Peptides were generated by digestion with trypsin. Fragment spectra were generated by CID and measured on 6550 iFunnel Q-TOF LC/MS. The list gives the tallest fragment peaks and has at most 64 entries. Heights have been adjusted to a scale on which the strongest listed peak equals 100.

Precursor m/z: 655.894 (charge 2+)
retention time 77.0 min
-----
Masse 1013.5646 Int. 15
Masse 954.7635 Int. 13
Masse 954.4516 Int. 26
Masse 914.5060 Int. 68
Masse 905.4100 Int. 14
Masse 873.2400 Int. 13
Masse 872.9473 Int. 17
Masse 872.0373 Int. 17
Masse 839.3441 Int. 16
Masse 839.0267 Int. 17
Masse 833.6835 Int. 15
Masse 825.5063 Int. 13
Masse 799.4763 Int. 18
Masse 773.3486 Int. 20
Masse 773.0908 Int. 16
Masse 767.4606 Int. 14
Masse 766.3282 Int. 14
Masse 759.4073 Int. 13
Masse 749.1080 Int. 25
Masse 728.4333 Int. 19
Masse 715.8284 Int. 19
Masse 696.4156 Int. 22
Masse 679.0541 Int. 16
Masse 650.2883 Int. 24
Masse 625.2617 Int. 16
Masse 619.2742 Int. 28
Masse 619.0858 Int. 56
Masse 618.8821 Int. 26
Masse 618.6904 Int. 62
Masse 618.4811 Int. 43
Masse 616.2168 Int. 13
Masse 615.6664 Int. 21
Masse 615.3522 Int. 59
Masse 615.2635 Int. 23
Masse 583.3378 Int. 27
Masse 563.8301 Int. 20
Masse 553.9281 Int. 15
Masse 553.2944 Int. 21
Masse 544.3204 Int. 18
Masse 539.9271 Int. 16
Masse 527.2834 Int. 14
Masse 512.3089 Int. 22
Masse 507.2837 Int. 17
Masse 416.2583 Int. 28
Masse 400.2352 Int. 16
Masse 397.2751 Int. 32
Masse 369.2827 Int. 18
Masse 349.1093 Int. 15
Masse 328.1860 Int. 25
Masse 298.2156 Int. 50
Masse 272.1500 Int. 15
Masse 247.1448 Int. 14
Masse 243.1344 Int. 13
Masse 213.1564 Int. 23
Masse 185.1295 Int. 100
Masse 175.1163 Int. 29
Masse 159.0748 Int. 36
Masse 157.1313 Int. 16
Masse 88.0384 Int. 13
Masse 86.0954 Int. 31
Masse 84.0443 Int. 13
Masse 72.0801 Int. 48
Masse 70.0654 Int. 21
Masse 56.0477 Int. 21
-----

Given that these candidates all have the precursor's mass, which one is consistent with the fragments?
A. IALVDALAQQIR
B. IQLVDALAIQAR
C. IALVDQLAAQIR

A
Count the b and y ions that match: 18 for A, 1 for B and 12 for C.

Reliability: 99%
Interpreted peaks:
mz,ion
72.0801,imm V
84.0443,imm Q-NH3
86.0954,imm L/I
88.0384,imm D
157.1313,a2
175.1163,y1
185.1295,b2
213.1564,int LV
298.2156,b3
328.1860,int LVD
369.2827,a4
397.2751,b4
400.2352,y7++
416.2583,y3
507.2837,y9++
512.3089,b5
527.2834,y4-NH3
544.3204,y4
563.8301,y10++
583.3378,b6
615.3522,y5
696.4156,b7
728.4333,y6
767.4606,b8
799.4763,y7
914.5060,y8
1013.5646,y9